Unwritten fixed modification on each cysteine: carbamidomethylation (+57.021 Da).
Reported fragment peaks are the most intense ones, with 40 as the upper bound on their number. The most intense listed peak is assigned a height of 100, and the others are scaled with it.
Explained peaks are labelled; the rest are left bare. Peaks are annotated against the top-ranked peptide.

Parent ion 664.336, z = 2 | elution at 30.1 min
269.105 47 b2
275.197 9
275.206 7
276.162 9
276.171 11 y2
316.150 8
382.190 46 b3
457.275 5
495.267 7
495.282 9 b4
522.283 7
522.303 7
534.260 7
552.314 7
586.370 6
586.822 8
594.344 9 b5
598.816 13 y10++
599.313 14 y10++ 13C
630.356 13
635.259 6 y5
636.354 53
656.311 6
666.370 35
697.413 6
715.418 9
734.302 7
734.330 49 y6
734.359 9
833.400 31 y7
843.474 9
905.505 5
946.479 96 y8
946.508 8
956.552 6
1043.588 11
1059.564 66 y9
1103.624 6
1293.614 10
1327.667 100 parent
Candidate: MHILVVEDDTR
Chance of being right: 99%
Molecular formula: C56H94N16O19S
Monoisotopic mass: 1326.6602 Da
Bond coverage: 7 of 10
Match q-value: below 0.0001
Species: Caulobacter vibrioides
Residues the ladder does not order: E7-D9, T10-R11

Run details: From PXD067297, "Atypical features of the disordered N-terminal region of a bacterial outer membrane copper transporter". Material from Caulobacter vibrioides NA1000 was analysed. Experimental condition: strain: NA1000; medium: PYE. Cleavage enzyme: trypsin. Acquired on timsTOF Pro.